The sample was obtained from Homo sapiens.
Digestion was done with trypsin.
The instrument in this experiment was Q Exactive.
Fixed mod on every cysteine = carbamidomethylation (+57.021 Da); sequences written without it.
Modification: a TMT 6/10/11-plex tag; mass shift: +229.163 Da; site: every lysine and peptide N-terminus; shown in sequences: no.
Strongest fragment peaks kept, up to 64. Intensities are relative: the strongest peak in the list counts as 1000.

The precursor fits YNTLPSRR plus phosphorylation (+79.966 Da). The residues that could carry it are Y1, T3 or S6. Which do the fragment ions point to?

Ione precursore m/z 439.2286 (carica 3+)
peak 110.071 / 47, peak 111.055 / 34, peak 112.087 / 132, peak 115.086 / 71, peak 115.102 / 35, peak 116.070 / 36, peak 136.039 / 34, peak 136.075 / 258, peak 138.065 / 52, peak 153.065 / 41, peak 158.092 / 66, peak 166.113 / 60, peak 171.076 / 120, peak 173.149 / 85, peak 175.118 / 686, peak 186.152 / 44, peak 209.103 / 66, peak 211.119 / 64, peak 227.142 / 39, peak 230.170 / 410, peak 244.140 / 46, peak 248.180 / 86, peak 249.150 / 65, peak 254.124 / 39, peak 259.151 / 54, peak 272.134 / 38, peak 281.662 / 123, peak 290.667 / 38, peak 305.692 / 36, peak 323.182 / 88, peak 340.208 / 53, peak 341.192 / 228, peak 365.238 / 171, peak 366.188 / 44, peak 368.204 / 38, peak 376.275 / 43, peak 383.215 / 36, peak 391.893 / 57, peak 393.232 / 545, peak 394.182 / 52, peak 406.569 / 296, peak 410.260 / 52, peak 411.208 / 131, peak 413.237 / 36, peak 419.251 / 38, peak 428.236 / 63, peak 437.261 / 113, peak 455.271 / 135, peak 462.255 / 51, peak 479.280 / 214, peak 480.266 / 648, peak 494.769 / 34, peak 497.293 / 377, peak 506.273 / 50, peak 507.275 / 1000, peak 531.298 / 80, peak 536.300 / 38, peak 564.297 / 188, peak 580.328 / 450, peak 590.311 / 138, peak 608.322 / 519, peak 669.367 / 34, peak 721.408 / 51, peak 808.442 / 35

S6 carries the modification: YNTLPS(ph)RR. Putting the modification on S6 matches b3 at 608.322 and b4 at 721.408; putting it on T3 does not. The ions b1 at 393.232, b2 at 507.275 and b3 at 608.322 fit S6 and not Y1.

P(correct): 0.99
Fragment matches: [(175.118, "y1 +R"), (166.113, "y2(2+) +R"), (393.232, "b1 +Y"), (507.275, "b2 +N"), (608.322, "b3 +T"), (721.408, "b4 +L"), (158.092, "y1-NH3"), (497.293, "y4-H3PO4"), (249.150, "y4-H3PO4(2+)"), (305.692, "y5-H3PO4(2+)"), (413.237, "y7-H3PO4(2+)"), (590.311, "b3-H2O"), (365.238, "a1"), (479.280, "a2"), (580.328, "a3"), (406.569, "p-H3PO4(3+)"), (112.087, "Imm-R-NH3"), (136.075, "Imm-Y"), (230.170, "intact tag")]